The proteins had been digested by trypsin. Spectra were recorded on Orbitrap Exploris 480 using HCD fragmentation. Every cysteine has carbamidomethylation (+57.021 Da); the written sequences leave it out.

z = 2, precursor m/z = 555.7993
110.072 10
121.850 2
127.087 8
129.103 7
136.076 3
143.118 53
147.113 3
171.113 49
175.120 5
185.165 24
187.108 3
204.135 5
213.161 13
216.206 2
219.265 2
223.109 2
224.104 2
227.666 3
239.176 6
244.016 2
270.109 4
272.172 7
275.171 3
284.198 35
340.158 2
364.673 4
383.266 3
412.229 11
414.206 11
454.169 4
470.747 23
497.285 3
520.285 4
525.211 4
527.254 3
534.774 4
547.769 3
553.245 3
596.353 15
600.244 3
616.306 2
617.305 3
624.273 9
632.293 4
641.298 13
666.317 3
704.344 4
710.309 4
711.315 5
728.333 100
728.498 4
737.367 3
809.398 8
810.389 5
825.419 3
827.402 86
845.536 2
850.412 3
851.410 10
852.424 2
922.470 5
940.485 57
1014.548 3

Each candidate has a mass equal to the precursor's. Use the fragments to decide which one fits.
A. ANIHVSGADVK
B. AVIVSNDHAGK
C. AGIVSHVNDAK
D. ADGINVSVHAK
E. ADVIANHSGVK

B

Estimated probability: 99%
Matched peaks: {"y1": 147.113, "y2": 204.135, "y3": 275.171, "y4": 412.229, "y5": 527.254, "y6": 641.298, "y7": 728.333, "y7++": 364.673, "y8": 827.402, "y8++": 414.206, "y9": 940.485, "y9++": 470.747, "y10++": 520.285, "b2": 171.113, "b3": 284.198, "b4": 383.266, "y1-H2O": 129.103, "y2-NH3": 187.108, "y6-NH3": 624.273, "y8-H2O": 809.398, "y9-H2O": 922.470, "a2": 143.118, "int(VI-CO)": 185.165, "int(VI)": 213.161, "int(SNDH)": 454.169, "immonium H": 110.072}